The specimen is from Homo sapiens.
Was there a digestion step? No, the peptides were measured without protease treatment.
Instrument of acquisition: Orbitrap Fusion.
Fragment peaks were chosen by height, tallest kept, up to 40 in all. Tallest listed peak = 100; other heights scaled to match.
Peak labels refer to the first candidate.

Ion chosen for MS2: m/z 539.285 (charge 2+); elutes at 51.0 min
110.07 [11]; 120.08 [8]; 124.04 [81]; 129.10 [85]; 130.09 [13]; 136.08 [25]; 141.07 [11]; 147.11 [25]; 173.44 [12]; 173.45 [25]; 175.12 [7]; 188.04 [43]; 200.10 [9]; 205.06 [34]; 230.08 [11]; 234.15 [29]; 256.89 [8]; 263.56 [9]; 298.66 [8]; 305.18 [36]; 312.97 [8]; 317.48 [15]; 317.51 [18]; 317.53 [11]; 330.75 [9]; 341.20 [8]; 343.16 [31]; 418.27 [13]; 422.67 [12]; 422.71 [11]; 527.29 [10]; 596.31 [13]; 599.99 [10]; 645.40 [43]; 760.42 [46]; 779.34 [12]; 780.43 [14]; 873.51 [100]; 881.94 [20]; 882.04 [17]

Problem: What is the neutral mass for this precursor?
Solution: That works out to 1076.555 Da: (m/z − 1.00728) × 2.

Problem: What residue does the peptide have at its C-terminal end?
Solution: Lysine, symbol K.

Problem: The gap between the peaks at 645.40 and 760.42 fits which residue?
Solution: It works out to 115.02, which fits aspartate (D) (residue mass 115.03).

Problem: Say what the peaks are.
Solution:
| m/z | ion |
|---|---|
| 129.10 | y(1)-H2O |
| 130.09 | y(1)-NH3 |
| 141.07 | b(2)-CH4SO |
| 147.11 | y(1) |
| 205.06 | b(2) |
| 234.15 | y(2) |
| 305.18 | y(3) |
| 343.16 | internal LDN |
| 418.27 | y(4) |
| 596.31 | b(6)-CH4SO |
| 645.40 | y(6) |
| 760.42 | y(7) |
| 780.43 | b(8)-CH4SO |
| 873.51 | y(8) |

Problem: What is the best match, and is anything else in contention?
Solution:
#1 GM[+15.9949]LDNILASK (99%)